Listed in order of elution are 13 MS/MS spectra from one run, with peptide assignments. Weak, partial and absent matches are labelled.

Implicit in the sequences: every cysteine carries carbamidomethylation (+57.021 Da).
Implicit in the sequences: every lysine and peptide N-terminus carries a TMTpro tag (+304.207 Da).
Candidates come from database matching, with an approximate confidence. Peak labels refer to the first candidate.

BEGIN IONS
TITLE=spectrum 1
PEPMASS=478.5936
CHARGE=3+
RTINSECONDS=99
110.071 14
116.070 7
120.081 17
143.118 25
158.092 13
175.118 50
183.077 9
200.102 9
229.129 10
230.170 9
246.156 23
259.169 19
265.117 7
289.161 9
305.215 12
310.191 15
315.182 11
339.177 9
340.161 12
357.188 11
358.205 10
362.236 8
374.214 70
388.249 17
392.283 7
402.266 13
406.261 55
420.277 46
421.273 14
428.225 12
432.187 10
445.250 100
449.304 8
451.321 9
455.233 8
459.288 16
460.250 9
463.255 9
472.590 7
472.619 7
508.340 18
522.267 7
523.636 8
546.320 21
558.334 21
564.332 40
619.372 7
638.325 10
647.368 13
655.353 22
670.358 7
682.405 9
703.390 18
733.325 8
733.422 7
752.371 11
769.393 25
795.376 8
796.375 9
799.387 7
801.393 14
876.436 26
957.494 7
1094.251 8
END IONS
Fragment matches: y1 = 175.118; y2 = 246.156; y3 = 374.214; y4 = 445.250; y5 = 558.334; y6 = 655.353; y7 = 769.393; b1 = 406.261; b3 = 564.332; b6 = 876.436; y1-NH3 = 158.092; y2-NH3 = 229.129; y3-NH3 = 357.188; y4-NH3 = 428.225; y6-NH3 = 638.325; y7-NH3 = 752.371; b2-H2O = 459.288; b3-H2O = 546.320; b4-H2O = 647.368; a2 = 449.304; precursor-H2O³⁺ = 472.590; int(AQ) = 200.102; cleaved tag = 305.215
Match: TASTNN[Ammonia-loss]IAQAR 70% or something else 30%

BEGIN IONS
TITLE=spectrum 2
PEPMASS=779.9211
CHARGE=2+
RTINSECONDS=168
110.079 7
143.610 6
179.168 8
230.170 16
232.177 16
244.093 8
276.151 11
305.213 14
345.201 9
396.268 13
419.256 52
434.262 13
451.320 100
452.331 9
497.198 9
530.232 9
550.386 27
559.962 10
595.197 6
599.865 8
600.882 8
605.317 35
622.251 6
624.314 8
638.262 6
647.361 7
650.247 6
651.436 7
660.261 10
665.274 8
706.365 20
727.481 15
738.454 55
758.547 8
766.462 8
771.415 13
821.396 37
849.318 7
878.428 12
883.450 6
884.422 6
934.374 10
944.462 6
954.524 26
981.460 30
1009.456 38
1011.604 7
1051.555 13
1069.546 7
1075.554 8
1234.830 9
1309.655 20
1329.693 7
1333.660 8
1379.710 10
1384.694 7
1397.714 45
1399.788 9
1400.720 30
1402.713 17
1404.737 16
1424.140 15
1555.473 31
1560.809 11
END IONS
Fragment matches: y1 = 451.320; y2 = 550.386; y4 = 738.454; y6 = 954.524; y7 = 1069.546; b1 = 419.256; b3 = 605.317; b4 = 706.365; b5 = 821.396; b6 = 878.428; b7 = 1009.456; y7-H2O = 1051.555; a7 = 981.460; precursor-NH3²⁺ = 771.415; cleaved tag = 305.213
Match: NADTDGMVK 99%
Formula: C53[13C]14H113N13[15N]4O22S; Organism: Homo sapiens

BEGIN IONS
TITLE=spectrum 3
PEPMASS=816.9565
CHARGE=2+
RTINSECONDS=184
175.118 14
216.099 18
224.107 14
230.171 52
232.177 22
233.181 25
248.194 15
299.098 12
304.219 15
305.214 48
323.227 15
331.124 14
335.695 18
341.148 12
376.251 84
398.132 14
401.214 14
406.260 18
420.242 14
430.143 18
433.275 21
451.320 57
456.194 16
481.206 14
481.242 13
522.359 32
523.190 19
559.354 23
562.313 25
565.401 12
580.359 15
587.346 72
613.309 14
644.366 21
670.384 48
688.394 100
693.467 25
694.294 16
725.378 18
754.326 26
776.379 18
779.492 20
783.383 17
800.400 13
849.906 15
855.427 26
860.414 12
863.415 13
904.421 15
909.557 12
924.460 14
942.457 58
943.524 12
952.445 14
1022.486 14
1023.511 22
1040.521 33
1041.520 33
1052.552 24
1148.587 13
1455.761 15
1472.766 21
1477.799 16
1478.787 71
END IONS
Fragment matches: y1 = 451.320; y2 = 522.359; y5 = 779.492; b1 = 433.275; b2 = 562.313; b3 = 725.378; b6 = 1040.521; b6-NH3 = 1023.511; cleaved tag = 305.214; b6 isotope = 1041.520
Match: QQ[Deamidated]YESVAAK 85% or something else 15%
Formula: C60[13C]14H119N13[15N]4O23; Organism: Homo sapiens

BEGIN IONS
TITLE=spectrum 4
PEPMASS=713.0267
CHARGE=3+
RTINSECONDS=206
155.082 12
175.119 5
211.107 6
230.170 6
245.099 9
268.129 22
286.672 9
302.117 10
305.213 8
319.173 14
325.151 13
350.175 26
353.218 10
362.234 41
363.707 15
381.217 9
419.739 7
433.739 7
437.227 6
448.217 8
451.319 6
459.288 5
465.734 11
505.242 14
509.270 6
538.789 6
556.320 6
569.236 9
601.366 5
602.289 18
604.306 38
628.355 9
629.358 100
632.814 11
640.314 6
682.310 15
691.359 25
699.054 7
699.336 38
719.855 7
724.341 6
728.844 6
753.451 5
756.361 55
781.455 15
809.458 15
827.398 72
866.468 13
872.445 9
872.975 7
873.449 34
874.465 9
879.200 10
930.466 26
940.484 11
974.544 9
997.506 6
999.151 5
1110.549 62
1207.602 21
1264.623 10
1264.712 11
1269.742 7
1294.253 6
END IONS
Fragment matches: y1 = 175.119; y3 = 319.173; y4 = 448.217; y5 = 505.242; y6 = 602.289; y7 = 699.336; y7²⁺ = 350.175; y8 = 756.361; y9 = 827.398; y10 = 940.484; y11 = 997.506; y12 = 1110.549; y13 = 1207.602; y13²⁺ = 604.306; y14 = 1264.623; y14²⁺ = 632.814; b1 = 362.234; b2 = 459.288; b4 = 629.358; b6 = 873.449; b7 = 930.466; y7-NH3 = 682.310; b7-CH4SO = 866.468; a4 = 601.366; int(GP) = 155.082; int(PP[Oxidation]) = 211.107; int(PP[Oxidation]G) = 268.129; int(GPM[Oxidation]) = 302.117; int(GPP[Oxidation]G) = 325.151; int(PP[Oxidation]GLAG) = 509.270; int(PP[Oxidation]GPM[Oxidation]G) = 569.236; cleaved tag = 305.213
Match: GPP[Oxidation]GPM[Oxidation]GPP[Oxidation]GLAGPPGESGR 70% or something else 30%

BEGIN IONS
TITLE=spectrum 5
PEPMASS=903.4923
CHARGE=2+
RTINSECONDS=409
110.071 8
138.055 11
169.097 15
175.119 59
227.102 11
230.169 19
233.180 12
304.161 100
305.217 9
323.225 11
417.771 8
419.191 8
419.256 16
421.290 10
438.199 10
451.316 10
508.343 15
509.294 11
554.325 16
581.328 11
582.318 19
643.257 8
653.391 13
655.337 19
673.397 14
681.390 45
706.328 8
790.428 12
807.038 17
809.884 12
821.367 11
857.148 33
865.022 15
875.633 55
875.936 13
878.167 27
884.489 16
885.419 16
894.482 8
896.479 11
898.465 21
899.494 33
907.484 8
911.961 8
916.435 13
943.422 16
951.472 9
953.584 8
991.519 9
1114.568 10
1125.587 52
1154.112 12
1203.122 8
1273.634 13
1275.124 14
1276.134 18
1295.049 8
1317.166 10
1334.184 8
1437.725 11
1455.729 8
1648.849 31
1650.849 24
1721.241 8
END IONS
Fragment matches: y1 = 175.119; y6 = 673.397; y8 = 899.494; y10 = 1125.587; b1 = 419.256; b2 = 582.318; b3 = 681.390; b5 = 907.484; a2 = 554.325; a3 = 653.391; precursor-H2O²⁺ = 894.482
Match: NYVPEPENSALLR 99%
Formula: C74[13C]7H129N19[15N]2O25; Organism: Homo sapiens

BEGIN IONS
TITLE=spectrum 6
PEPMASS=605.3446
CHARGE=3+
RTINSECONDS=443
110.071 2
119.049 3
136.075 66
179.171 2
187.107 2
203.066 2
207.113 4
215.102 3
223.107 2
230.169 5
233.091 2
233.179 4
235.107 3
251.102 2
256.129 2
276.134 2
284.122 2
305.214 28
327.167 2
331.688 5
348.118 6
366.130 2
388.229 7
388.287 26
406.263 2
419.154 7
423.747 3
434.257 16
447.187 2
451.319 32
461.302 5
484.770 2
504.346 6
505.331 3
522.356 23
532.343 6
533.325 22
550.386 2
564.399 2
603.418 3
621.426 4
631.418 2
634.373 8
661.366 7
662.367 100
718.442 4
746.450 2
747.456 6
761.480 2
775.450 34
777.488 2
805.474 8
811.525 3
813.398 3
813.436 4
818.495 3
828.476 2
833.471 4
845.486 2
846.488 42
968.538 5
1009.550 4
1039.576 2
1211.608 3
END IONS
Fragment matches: y1 = 451.319; y2 = 522.356; y3 = 621.426; y4 = 718.442; y5 = 805.474; y6 = 968.538; y6²⁺ = 484.770; y7 = 1039.576; b1 = 434.257; b2 = 533.325; b3 = 662.367; b4 = 775.450; b5 = 846.488; b6 = 1009.550; y2-H2O = 504.346; y3-H2O = 603.418; b5-H2O = 828.476; a1 = 406.263; a2 = 505.331; a3 = 634.373; a4 = 747.456; a5 = 818.495; int(AY-CO) = 207.113; int(YS-CO) = 223.107; int(YS-H2O) = 233.091; int(AY) = 235.107; int(YS) = 251.102; int(SD[Dehydrated]V) = 284.122; int(YSD[Dehydrated]) = 348.118; int(AYSD[Dehydrated]) = 419.154; int(YSD[Dehydrated]V) = 447.187; imm. Y = 136.075; cleaved tag = 305.214
Match: EVEIAYSD[Dehydrated]VAK 65% or EVEIAYS[Dehydrated]DVAK 20% or something else 15%
Organism: Homo sapiens

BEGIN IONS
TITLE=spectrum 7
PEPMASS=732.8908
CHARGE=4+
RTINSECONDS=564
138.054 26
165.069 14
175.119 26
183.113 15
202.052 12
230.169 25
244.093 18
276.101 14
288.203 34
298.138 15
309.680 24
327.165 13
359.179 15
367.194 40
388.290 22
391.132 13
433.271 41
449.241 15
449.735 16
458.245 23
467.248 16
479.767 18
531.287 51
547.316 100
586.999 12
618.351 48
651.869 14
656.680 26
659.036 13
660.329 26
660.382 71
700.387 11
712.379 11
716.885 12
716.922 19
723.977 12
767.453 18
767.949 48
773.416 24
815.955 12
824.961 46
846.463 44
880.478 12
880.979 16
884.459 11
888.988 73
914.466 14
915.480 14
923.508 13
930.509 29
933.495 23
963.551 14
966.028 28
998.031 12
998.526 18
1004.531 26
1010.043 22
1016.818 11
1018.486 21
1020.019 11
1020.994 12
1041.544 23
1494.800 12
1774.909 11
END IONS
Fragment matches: y1 = 175.119; y2 = 288.203; y4 = 531.287; y5 = 660.329; y6 = 773.416; y8²⁺ = 660.382; y9²⁺ = 716.922; y10²⁺ = 767.453; y11²⁺ = 824.961; y12²⁺ = 888.988; y14²⁺ = 998.031; y15²⁺ = 1041.544; b1 = 433.271; b2 = 547.316; b3 = 618.351; b5 = 846.463; b6 = 933.495; b7 = 1004.531; y8-NH3²⁺ = 651.869; y11-H2O²⁺ = 815.955; y12-NH3²⁺ = 880.478; y14-CH4SO²⁺ = 966.028; b6-H2O = 915.480; int(QD) = 244.093; int(M[Oxidation]Q) = 276.101; y10²⁺ isotope = 767.949; y12-NH3²⁺ isotope = 880.979; y14²⁺ isotope = 998.526
Match: QNADISAM[Oxidation]QDTINKLENELR at M+1 99%
Formula: C110[13C]14H209N31[15N]4O43S; Organism: Homo sapiens

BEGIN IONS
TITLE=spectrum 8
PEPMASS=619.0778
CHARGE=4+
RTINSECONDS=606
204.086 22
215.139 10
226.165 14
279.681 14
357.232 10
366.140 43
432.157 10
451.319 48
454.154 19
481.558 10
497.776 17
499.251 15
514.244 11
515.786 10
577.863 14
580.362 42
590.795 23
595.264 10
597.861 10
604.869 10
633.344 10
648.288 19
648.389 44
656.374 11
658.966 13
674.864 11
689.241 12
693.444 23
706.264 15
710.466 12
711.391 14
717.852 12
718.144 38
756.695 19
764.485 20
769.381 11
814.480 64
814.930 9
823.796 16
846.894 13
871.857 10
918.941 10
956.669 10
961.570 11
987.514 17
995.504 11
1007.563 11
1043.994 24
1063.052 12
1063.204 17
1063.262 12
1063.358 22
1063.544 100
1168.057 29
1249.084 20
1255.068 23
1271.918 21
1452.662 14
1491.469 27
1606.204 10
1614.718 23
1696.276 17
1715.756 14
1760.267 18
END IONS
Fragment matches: y1 = 451.319; y1²⁺ = 226.165; y2 = 580.362; y3 = 693.444; y4 = 764.485; b3 = 648.389; b12-NH3²⁺ = 846.894
Match: TLEIEACRGMN[Deamidated]EALEK 70% or something else 30%

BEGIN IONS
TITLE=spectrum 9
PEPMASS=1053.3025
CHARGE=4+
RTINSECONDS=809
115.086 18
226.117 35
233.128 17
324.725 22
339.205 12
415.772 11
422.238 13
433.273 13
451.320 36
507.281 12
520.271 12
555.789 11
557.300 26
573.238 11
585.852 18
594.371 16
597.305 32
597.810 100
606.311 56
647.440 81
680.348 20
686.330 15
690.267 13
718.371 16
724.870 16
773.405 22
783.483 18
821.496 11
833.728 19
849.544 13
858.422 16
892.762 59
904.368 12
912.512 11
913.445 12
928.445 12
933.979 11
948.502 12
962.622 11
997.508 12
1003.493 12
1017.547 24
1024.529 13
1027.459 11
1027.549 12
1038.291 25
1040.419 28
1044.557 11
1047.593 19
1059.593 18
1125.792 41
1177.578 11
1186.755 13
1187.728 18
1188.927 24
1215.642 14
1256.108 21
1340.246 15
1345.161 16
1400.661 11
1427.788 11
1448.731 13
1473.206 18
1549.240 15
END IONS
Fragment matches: y1 = 451.320; y3 = 647.440; y5 = 849.544; y6 = 962.622; y8 = 1187.728; y8²⁺ = 594.371; y24³⁺ = 1027.549; b2 = 557.300; b5 = 912.512; y8-NH3²⁺ = 585.852; b7-H2O²⁺ = 555.789; b8-H2O²⁺ = 606.311; int(PQI) = 339.205
Match: DHLLEESTFAPYIDDLSEEQ[Deamidated]RRAPQITTPVK at M+2 50% or DHLLEESTFAPYIDDLSEEQRRAPQITTPVK at M+3 35% or DHLLEESTFAPYIDDLSEEQRRAPQ[Deamidated]ITTPVK at M+2 5%
Organism: Homo sapiens

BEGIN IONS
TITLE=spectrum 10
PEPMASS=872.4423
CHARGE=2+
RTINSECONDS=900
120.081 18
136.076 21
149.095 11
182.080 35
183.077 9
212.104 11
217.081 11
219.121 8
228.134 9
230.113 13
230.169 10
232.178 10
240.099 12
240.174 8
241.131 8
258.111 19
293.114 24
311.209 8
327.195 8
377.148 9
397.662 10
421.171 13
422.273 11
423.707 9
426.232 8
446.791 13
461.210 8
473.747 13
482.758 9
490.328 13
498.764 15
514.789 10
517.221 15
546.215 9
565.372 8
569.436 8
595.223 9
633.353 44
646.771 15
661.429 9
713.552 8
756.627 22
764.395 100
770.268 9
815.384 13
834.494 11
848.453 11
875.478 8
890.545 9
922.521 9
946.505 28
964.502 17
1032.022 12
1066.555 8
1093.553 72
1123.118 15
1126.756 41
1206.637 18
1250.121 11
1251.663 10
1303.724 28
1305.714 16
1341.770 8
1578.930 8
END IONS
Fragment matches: y1 = 182.080; b3 = 633.353; b4 = 764.395; b6 = 964.502; b7 = 1093.553; b8 = 1206.637; b9 = 1305.714; y2-H2O = 293.114; y3-H2O = 421.171; b6-H2O = 946.505; a2 = 490.328; int(MLSE) = 461.210; imm. Y = 136.076
Match: NVDMLSELVQEY 99%
Formula: C70[13C]7H123N15[15N]2O26S; Organism: Homo sapiens

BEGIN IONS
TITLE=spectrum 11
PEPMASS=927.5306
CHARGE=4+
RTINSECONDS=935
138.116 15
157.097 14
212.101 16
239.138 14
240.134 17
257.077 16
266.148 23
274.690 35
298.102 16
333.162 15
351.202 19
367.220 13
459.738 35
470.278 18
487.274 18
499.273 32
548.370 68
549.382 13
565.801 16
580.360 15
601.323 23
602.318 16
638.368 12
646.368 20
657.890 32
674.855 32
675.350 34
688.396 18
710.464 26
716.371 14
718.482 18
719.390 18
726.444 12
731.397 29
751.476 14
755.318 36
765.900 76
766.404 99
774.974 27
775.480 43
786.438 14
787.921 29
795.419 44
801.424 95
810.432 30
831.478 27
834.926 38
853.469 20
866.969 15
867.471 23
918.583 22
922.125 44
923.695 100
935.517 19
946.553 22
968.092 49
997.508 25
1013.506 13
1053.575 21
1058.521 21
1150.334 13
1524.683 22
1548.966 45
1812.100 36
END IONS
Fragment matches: y2 = 548.370; y2²⁺ = 274.690; y4 = 718.482; y12²⁺ = 726.444; y13 = 1548.966; y13²⁺ = 774.974; b3 = 646.368; b8²⁺ = 565.801; b9²⁺ = 601.323; b10²⁺ = 674.855; b11²⁺ = 731.397; b13²⁺ = 810.432; b14²⁺ = 866.969; b12-H2O²⁺ = 765.900; b12-NH3²⁺ = 766.404; b13-H2O²⁺ = 801.424; int(PAA) = 240.134; int(PPA) = 266.148; y13²⁺ isotope = 775.480; b14²⁺ isotope = 867.471
Match: FGHSQTPAAFLSALLPSQPPPAAVNALGLPK at M+1 90%
Formula: C160[13C]14H275N39[15N]4O45; Organism: Homo sapiens

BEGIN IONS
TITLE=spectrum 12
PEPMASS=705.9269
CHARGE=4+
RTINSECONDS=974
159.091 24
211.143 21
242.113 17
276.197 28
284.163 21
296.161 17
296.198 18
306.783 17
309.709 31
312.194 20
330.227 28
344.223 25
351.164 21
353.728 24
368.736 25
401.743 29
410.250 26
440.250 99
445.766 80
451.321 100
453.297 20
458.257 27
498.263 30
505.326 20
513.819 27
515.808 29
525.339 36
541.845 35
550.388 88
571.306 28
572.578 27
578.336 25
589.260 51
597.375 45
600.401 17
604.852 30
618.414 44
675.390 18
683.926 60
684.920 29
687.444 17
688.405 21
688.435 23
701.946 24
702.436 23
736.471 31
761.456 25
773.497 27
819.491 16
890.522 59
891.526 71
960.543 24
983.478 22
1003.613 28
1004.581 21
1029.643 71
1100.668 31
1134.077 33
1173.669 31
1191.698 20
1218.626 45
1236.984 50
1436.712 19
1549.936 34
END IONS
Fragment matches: y1 = 451.321; y2 = 550.388; y3 = 736.471; y3²⁺ = 368.736; b2 = 505.326; b3 = 618.414; b5 = 819.491; b6 = 890.522; b7 = 1003.613; b9 = 1191.698; b3-H2O = 600.401; b4-H2O = 687.444; b9-H2O = 1173.669; int(PLT) = 312.194; imm. W = 159.091
Match: LSLSNAISTALPLTQ[Deamidated]LRWVK 80% or LSLSNAISTALPLTQLRWVK at M+1 5%
Organism: Homo sapiens

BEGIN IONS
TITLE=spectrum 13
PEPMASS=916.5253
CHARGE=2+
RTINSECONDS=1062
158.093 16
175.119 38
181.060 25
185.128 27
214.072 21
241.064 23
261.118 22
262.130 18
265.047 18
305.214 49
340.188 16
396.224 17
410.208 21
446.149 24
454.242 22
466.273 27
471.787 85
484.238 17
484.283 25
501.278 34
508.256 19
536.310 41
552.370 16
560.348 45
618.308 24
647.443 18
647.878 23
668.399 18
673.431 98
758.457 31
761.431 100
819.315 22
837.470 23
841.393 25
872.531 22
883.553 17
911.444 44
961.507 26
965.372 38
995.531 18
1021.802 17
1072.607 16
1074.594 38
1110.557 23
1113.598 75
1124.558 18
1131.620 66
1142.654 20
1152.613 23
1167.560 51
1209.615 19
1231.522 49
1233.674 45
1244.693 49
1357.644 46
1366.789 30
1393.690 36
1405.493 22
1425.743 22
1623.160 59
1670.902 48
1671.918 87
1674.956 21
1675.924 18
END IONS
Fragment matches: y1 = 175.119; y7 = 761.431; y9 = 961.507; y10 = 1074.594; y11 = 1131.620; y12 = 1244.693; b4 = 758.457; b8 = 1142.654; y1-NH3 = 158.093; y11-H2O = 1113.598; a2 = 560.348; a3 = 673.431; cleaved tag = 305.214
Match: PWIGLAEALGTLMR 99%
Formula: C78[13C]7H139N19[15N]2O21S; Organism: Homo sapiens

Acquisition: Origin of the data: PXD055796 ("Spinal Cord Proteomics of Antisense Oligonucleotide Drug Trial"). Origin (species): Homo sapiens. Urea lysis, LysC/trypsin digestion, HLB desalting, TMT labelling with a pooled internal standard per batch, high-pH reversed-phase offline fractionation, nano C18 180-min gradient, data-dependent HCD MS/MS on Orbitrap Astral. Experimental condition: run type: fraction series; material: spinal cord tissue; extract: high-pH reversed-phase peptide fraction; fraction: 62. Proteins were subjected to digestion with trypsin. Tandem mass spectra were obtained on Orbitrap Astral by means of HCD fragmentation.